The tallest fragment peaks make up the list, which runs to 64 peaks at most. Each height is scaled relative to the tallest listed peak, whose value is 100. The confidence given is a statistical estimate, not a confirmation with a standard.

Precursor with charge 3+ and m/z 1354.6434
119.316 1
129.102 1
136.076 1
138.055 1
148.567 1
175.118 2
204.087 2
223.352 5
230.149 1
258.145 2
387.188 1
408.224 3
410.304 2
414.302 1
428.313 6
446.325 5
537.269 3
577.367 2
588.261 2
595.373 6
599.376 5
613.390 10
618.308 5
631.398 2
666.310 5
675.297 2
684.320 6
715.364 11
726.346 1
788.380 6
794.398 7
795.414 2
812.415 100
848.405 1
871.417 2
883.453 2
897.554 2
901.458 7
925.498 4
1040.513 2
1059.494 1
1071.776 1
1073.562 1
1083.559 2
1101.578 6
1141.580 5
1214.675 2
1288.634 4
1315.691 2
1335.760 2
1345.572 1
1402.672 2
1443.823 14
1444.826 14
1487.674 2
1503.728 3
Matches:
1. AASKDDSIITVLTGNGDYYSSGNDLTNFTDIPPGGVEEK isolated at M+1 (toss-up, 50%)
2. AASKDDSIITVLTGN(deam)GDYYSSGNDLTNFTDIPPGGVEEK (long shot, 30%)
3. AASKDDSIITVLTGNGDYYSSGN(deam)DLTNFTDIPPGGVEEK (long shot, 5%)
Protein's organism: Homo sapiens
Identified fragments under the best match: 129.102 = y1-H2O; 136.076 = imm. Y; 258.145 = y2-H2O; 387.188 = y3-H2O; 408.224 = PPGGV internal; 537.269 = PPGGVE internal; 588.261 = b6; 618.308 = y6; 675.297 = b7; 715.364 = y7; 788.380 = b8; 794.398 = y8-H2O; 812.415 = y8; 883.453 = b9-H2O; 901.458 = b9; 925.498 = y9; 1040.513 = y10; 1083.559 = b11-H2O; 1101.578 = b11; 1141.580 = y11; 1214.675 = b12; 1288.634 = y12; 1315.691 = b13; 1402.672 = y13; 1503.728 = y14

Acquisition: Sample origin: Homo sapiens. Sample conditions: material: liver tissue; method: LC-MS/MS, Q Exactive HF. Protease for the digest: trypsin. Acquired with HCD fragmentation.